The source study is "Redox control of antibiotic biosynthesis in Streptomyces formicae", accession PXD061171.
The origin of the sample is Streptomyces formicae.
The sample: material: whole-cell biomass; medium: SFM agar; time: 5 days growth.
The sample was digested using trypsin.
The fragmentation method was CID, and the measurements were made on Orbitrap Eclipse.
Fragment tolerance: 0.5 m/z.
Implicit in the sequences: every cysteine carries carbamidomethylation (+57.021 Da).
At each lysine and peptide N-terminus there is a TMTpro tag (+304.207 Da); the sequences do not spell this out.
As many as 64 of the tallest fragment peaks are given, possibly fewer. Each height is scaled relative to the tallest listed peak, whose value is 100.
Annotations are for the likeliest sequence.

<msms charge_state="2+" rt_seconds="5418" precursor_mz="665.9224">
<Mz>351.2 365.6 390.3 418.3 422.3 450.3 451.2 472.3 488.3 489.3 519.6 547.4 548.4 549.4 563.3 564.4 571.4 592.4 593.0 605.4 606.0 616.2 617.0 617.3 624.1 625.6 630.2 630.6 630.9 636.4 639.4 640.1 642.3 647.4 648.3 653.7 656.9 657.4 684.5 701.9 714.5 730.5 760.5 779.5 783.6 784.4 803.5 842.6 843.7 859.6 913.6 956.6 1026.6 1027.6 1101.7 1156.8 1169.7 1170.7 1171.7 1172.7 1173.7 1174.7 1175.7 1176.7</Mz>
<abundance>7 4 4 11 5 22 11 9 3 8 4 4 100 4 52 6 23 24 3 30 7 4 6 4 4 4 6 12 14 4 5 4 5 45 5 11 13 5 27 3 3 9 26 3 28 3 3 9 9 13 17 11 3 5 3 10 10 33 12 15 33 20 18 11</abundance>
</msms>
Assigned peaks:
488.3	y4
714.5	y6
842.6	y7
913.6	y8
418.3	b1
489.3	b2
617.3	b3
730.5	b4
956.6	b6
1027.6	b7
1156.8	b8
390.3	a1
656.9	p-H2O++
Sequence: LAQLLLAER, high
PTMs: only the fixed ones | Error: -0.2 ppm | Explained intensity: 13% | Bonds covered: 8 of 8 | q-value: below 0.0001 | Precursor neutral mass: 1329.830 Da